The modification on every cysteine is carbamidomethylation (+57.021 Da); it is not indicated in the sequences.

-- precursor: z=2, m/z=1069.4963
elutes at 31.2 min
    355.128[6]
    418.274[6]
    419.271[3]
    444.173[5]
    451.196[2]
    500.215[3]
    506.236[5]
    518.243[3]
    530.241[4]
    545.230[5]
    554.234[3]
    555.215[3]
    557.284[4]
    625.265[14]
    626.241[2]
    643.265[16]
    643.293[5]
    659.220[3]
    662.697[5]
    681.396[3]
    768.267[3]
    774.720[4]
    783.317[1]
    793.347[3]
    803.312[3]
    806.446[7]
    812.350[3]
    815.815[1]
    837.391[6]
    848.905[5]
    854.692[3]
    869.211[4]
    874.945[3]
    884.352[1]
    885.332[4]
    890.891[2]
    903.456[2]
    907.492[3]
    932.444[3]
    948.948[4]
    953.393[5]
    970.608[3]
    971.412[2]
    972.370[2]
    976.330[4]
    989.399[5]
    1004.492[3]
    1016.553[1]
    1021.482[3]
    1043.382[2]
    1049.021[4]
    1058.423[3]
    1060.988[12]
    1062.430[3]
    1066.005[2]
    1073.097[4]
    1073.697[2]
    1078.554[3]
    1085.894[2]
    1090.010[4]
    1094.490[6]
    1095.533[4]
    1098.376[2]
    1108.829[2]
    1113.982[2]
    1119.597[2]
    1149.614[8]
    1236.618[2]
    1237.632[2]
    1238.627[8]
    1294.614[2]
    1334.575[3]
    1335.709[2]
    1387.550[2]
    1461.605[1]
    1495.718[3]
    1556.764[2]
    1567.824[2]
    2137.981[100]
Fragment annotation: 806.446: y8 | 907.492: y9 | 1078.554: y11 | 1149.614: y12 | 1236.618: y13 | 1335.709: y14 | 1495.718: y15 | 444.173: b4 | 643.265: b6 | 803.312: b7 | 989.399: b9 | 1004.492: y10-NH3 | 355.128: b3-H2O | 555.215: b5-NH3 | 625.265: b6-H2O | 626.241: b6-NH3 | 884.352: b8-H2O | 885.332: b8-NH3 | 972.370: b9-NH3 | 1060.988: precursor-NH3++ | 2137.981: precursor | 1237.632: y13 iso1
Leading candidate: ENEAQACVSAGNTGALM(ox)AISK
ID confidence: high, 90%
Lower-ranked matches: none found
Chemical formula: C85H144N26O34S2
Error: +0.0 ppm
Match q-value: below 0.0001
From protein: Phosphate acyltransferase (plsX, Q9A8I5)
Residues: 96-116
Taxon: Caulobacter vibrioides
Measured neutral mass: 2136.978 Da
Residues the ladder does not order: E1-A4, Q5-A6, G11-N12, G14-K21

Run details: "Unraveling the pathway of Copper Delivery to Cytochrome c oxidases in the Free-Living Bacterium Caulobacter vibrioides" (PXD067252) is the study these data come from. The sample is from Caulobacter vibrioides NA1000. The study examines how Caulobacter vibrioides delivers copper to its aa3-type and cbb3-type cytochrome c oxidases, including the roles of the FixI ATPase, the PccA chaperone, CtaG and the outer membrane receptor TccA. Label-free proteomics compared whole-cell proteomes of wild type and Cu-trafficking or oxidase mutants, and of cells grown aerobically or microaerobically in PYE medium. Sample details: strain: NA1000; material: whole cells. Digestion was done with trypsin. The instrument was timsTOF Pro.